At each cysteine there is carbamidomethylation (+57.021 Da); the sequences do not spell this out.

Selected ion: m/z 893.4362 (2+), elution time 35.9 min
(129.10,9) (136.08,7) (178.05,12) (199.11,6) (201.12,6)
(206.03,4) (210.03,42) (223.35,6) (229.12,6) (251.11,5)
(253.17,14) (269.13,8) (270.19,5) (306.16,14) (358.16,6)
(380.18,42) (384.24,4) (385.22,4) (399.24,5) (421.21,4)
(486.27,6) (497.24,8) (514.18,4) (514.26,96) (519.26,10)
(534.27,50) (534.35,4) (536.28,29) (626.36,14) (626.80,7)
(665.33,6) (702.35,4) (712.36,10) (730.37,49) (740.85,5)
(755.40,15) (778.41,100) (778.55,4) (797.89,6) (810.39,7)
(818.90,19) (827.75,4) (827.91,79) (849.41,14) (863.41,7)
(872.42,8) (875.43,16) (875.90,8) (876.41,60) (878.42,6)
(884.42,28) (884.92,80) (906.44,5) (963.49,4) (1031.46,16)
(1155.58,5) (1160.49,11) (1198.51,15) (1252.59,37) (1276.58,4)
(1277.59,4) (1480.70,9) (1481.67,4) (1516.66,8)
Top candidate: IRNIEEHASSDVERM 90%
Formula: C72H120N24O27S
Theoretical neutral mass: 1784.8475 Da
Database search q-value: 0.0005
Source protein: Ras-related protein Rab-8B (RAB8B, Q92930)
Observed mass: 1784.858 Da
Cleavage: one end was not made by the enzyme
Annotated peaks:
y2: 306.16
y4: 534.27
y9: 1031.46
y10: 1160.49
y13: 1516.66
b2: 270.19
b3: 384.24
b5: 626.36
b6: 755.40
b8: 963.49
b11: 1252.59
b11²⁺: 626.80
b13: 1480.70
b13²⁺: 740.85
b14²⁺: 818.90
b2-NH3: 253.17
b7-NH3: 875.43
b14-NH3²⁺: 810.39
parent-H2O²⁺: 884.42
parent-NH3²⁺: 884.92
int. VER: 385.22

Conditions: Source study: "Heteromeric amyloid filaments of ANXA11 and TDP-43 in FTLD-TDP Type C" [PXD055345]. Taxonomy: Homo sapiens. Sample conditions: material: prefrontal cortex, sarkosyl-insoluble filament extract; clinical group: FTLD-TDP type C; extract: sarkosyl-insoluble, chymotrypsin digest; fraction: 1. The sample was digested using chymotrypsin. The peptide ions were fragmented by HCD; the mass spectrometer was Q Exactive Plus.